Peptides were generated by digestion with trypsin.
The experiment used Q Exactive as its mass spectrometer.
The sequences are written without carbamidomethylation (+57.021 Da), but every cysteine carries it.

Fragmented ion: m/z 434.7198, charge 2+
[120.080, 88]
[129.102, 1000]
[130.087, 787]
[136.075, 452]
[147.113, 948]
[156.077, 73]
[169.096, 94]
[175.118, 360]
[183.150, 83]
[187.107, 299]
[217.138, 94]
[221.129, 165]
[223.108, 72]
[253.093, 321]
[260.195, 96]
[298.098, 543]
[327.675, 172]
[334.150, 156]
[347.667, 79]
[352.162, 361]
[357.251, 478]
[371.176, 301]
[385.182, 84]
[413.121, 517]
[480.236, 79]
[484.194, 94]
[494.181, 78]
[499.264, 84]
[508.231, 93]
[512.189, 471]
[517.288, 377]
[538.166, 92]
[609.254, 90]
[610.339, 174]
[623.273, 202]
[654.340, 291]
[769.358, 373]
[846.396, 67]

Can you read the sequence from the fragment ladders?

Precursor: m/z 434.7198; charge: 2+; neutral mass: 867.425 Da.

Stepping through the y ions from the C-terminus, beginning from water plus a proton (19.018):
y1 147.113: +128.095 = K
y2 260.195: +113.082 = L/I
y3 357.251: +97.056 = P
y4 517.288: +160.037 = C(+57.02)
y5 654.340: +137.052 = H
y6 769.358: +115.018 = D
Last y ion to whole peptide (MH+): 99.07 = V

b-ion ladder, read starting at the N-terminus, from a single proton (1.007):
b(n) 352.162: +351.155 = an open gap
b(n) 512.189: +160.027 = C(+57.02)
b(n) 609.254: +97.065 = P
The last b ion falls 241.17 short of MH+ minus water, which corresponds to possibly K + L/I

The spectrum is assigned to VDHCPIK, calculated mass 867.427 Da. Telling L from I takes more than these masses.

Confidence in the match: secure
Explained peaks: 129.102 y1-H2O, 147.113 y1, 130.087 y1-NH3, 298.098 internal-HC, 413.121 internal-DHC, 357.251 y3, 512.189 b4, 517.288 y4, 769.358 y6, 352.162 b3, 253.093 internal-DH, 371.176 internal-CPI, 187.107 a2, 654.340 y5, 327.675 y5++, 334.150 b3-H2O, 260.195 y2, 484.194 a4, 508.231 internal-HCPI, 609.254 b5, 385.182 y6++, 494.181 b4-H2O